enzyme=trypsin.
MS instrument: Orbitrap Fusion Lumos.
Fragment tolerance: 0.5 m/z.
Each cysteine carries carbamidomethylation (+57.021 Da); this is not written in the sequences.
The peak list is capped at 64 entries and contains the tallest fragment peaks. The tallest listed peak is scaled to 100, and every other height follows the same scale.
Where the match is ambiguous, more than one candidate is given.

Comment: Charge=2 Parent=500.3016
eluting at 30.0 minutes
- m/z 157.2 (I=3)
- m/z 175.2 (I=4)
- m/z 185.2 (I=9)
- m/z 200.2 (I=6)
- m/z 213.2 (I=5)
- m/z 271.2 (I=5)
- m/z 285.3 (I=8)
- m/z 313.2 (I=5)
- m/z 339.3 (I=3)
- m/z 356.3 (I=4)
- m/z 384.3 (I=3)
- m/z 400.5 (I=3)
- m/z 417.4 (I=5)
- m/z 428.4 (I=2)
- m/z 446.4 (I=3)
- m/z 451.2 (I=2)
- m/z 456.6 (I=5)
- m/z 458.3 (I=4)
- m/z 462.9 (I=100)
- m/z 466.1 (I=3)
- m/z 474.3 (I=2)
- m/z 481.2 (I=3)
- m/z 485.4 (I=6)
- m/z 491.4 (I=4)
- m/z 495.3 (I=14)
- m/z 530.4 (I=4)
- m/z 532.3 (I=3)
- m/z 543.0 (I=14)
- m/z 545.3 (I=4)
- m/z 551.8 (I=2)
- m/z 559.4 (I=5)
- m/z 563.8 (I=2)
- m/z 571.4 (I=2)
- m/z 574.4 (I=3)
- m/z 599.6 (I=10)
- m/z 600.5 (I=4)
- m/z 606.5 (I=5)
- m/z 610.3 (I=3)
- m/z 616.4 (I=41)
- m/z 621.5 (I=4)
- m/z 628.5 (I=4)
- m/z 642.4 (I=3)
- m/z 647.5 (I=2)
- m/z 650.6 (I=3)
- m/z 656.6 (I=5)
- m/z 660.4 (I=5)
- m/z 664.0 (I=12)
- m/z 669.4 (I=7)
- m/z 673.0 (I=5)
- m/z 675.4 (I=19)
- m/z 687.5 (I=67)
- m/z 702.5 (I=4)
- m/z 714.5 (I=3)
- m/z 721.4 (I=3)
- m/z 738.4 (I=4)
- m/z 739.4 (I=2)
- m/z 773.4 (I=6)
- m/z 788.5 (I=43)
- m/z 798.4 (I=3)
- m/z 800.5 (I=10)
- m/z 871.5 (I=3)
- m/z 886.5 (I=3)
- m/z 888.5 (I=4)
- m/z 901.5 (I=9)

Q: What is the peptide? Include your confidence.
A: AGAIAGTLIGR
Assignment confidence: 0.99

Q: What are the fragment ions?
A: 687.5 -> y7+, 616.4 -> y6+, 800.5 -> y8+, 285.3 -> a4+, 669.4 -> y7-H2O+, 200.2 -> b3+, 559.4 -> y5+, 313.2 -> b4+, 458.3 -> y4+, 356.3 -> a5+, 175.2 -> y1+, 871.5 -> y9+, 384.3 -> b5+, 157.2 -> y1-H2O+

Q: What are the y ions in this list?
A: y1, y4, y5, y6, y7, y8 and y9.

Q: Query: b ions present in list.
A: b3, b4 and b5.

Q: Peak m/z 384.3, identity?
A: m/z 384.3 represents b5+, namely the first 5 residues (AGAIA), charge 1+.

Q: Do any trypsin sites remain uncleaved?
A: Missed cleavages: none.